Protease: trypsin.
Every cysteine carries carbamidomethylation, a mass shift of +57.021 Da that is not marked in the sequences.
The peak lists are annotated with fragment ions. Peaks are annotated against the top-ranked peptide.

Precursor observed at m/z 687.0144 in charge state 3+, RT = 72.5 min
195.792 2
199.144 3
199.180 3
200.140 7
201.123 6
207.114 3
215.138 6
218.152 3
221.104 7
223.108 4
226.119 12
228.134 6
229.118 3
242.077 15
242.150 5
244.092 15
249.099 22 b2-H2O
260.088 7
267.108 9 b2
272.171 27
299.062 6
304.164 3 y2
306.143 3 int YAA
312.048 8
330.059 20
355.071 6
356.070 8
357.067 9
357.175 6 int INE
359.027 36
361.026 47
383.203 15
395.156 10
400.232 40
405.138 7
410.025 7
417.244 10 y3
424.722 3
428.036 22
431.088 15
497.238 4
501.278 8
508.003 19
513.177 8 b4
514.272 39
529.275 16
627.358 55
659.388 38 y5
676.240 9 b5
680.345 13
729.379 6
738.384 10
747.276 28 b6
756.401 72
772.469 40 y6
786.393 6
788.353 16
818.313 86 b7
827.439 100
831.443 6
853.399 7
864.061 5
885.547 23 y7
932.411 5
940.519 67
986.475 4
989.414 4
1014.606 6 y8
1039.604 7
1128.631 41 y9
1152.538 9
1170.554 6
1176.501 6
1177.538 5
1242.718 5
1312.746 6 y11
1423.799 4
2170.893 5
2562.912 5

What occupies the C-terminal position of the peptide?
R, arginine.

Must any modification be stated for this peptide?
None to report.

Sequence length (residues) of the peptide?
Peptide length = 17 residues.

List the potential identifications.
HEDMYAAINELINKLER, 0.98

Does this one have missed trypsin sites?
Yes, 1; the enzyme did not cut after K14.

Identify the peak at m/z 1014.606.
mz=1014.606; ion=y8; description=the last 8 residues (ELINKLER), charge 1+

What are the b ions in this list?
b2, b4, b5, b6 and b7.